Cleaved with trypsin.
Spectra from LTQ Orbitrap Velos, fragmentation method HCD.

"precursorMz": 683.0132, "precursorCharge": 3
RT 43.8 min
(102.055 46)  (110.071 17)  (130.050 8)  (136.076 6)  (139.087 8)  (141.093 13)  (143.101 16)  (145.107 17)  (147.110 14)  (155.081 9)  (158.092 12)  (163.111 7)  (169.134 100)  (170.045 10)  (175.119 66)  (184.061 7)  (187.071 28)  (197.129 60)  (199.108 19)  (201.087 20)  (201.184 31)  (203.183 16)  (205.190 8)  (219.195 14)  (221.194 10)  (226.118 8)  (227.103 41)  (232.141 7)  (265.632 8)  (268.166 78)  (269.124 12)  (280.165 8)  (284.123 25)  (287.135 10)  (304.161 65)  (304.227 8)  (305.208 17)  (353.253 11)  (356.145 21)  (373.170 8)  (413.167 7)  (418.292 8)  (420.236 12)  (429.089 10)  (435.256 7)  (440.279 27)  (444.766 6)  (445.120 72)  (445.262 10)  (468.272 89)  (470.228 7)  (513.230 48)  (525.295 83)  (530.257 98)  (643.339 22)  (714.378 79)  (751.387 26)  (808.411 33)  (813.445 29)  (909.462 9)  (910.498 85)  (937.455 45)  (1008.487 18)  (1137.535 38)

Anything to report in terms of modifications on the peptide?
Yes: an iTRAQ 8-plex tag on the N-terminus.

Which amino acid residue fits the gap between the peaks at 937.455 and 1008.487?
A residue mass of 71.037, that of alanine (A), matches the observed gap of 71.032.

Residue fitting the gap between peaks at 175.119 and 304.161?
The separation is 129.042, consistent with glutamate (E) at residue mass 129.043.

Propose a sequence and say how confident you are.
#1 [iTRAQ8plex]-YGPEGEAEPVAIPEER (very high, 99%)

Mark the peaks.
imm(E) at 102.055; imm(Y) at 136.076; internal GP at 155.081; y1-NH3 at 158.092; internal PV-CO at 169.134; y1 at 175.119; internal EG at 187.071; internal PV at 197.129; internal PE-CO at 199.108; internal EA at 201.087; internal PE at 227.103; y4++ at 265.632; internal PVA at 268.166; internal GPE at 284.123; y2-NH3 at 287.135; y2 at 304.161; intact tag at 305.208; internal PEE at 356.145; internal PEGE at 413.167; a1 at 440.279; b1 at 468.272; y4-NH3 at 513.230; b2 at 525.295; y4 at 530.257; y5 at 643.339; y6 at 714.378; b4 at 751.387; b5 at 808.411; y7 at 813.445; a6 at 909.462; y8 at 910.498; b6 at 937.455; b7 at 1008.487; b8 at 1137.535

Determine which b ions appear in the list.
b1, b2, b4, b5, b6, b7 and b8.

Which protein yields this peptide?
DNA polymerase subunit gamma-1 (Polg, Q9QYV8, Rattus norvegicus), residues 161 to 176.

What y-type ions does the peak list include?
y1, y2, y4, y5, y6, y7 and y8.